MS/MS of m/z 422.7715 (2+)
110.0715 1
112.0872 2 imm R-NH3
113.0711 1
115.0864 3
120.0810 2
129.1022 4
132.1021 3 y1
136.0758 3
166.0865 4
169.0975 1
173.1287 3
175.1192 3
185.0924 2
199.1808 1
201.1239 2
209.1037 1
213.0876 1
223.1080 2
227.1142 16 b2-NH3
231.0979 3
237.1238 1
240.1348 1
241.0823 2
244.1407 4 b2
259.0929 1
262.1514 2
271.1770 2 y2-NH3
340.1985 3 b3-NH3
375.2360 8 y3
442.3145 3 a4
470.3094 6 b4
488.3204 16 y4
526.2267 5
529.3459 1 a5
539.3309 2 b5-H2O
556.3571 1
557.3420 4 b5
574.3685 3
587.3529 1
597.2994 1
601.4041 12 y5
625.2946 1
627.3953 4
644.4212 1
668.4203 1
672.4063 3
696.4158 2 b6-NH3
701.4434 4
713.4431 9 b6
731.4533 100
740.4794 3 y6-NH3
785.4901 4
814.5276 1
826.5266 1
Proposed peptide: SRLISRL (99%)
Modified residues: none | Molecular formula: C36H69N13O10 | Precursor mass error: -0.7 ppm | Explained intensity: 35% | Bond coverage: 5 of 6 | Protein match: Mitochondrial import inner membrane translocase subunit Tim21 (CELE_F32A11.1, O62198) | Residues: 210-216 | Species: Caenorhabditis elegans | Order not fixed by the main ion series: S1-R2

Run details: Organism of origin: Caenorhabditis elegans. The sample: strain: syp-4::ha(ie29); gfp::cosa-1(meIs8); genotype: HA-tagged SYP-4, GFP-tagged COSA-1; material: meiotic nuclei from germline; time: young adult (48 hours after L1); medium: peptone-enriched nematode growth medium with E. coli OP50; treatment: bait: anti-HA antibody (SYP-4::HA); extract: anti-HA immunoprecipitation, in-gel digestion. Digestion was done with chymotrypsin.